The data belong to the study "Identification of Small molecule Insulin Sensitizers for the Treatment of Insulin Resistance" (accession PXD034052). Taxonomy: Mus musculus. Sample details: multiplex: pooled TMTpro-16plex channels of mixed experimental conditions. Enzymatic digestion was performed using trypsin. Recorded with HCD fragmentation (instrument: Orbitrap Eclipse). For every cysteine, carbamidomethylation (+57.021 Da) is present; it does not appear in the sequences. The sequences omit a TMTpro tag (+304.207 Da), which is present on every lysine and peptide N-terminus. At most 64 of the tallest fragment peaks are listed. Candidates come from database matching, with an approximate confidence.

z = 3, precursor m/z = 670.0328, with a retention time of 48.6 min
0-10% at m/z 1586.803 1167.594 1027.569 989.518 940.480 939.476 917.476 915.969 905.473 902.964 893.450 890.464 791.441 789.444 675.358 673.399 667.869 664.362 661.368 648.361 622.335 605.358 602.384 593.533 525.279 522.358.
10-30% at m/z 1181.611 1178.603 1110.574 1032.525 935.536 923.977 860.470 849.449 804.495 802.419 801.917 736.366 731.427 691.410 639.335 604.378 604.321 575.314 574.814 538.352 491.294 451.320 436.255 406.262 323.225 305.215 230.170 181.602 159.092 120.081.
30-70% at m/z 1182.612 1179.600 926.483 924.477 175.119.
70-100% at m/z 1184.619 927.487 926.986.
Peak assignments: none
Potential peptides: no confident match